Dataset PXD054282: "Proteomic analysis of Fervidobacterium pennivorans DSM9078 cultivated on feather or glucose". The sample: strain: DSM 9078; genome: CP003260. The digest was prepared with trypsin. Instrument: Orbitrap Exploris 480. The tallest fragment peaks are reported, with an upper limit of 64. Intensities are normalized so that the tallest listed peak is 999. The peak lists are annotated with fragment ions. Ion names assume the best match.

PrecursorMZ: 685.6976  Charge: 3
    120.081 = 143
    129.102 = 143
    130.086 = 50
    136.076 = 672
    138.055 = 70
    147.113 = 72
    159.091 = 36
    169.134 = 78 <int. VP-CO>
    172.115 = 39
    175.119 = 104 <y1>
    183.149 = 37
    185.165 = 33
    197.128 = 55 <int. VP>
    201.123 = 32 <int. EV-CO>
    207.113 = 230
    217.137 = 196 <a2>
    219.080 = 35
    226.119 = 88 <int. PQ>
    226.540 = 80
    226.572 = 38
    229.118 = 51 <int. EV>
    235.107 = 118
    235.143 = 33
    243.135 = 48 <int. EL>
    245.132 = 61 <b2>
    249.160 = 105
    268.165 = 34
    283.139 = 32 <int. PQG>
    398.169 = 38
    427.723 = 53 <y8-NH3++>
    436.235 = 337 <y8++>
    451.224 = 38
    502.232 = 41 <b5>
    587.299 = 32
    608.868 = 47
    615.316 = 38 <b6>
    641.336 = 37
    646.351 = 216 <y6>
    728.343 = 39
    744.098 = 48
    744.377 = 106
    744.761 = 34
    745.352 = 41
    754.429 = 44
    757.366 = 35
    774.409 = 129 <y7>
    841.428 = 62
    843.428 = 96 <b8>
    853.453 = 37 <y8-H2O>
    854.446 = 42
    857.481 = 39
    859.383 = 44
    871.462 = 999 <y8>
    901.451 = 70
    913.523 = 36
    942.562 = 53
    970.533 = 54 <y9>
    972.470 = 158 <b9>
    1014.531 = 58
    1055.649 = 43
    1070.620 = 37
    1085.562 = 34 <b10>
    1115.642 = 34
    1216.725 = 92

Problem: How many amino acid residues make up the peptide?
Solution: The peptide has 19 residues.

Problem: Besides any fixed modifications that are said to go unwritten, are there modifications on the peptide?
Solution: The answer is no.

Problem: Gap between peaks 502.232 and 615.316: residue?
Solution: The step is 113.084; leucine or isoleucine (L/I) has residue mass 113.084 and matches it.

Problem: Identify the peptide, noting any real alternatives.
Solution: MIAGELEVELVPQGTLAER
Assignment confidence: secure, 99%